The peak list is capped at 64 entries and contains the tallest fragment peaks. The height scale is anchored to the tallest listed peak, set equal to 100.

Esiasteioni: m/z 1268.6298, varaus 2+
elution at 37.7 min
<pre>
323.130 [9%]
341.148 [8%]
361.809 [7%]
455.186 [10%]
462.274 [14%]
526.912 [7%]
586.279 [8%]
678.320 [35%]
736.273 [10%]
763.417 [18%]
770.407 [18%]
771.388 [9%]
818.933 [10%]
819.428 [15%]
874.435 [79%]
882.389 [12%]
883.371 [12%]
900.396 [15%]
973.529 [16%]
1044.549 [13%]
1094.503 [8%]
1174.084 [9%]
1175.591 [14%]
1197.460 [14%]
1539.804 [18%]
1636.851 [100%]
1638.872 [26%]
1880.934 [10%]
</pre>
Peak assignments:
- 678.320: y5
- 874.435: y7 +PV
- 973.529: y8 +V
- 1044.549: y9 +A
- 1175.591: y10 +M
- 1539.804: y14
- 770.407: y14 2+
- 1636.851: y15 +P
- 818.933: y15 2+
- 586.279: b5
- 900.396: b8 +ANE
- 1094.503: b10 +PP
- 341.148: b3-H2O
- 455.186: b4-H2O
- 882.389: b8-H2O
- 883.371: b8-NH3
- 462.274: int PPPGI
- 819.428: y15 2+ M+1
Possible identities:
1) ETQNLANEPPPGIMAVPVPENYR	probable
Mods: none
Molecular formula: C111H174N30O36S
Calculated mass: 2535.2428 Da
Explained intensity: 77%
Backbone bonds with an ion: 9 of 22
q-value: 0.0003
Stretches of unproven order: E1-L5, A6-E8, P11-I13, P17-V18, P19-R23

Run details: Sample details: organism: Plasmodium falciparum. Digested with trypsin. Ions fragmented via HCD.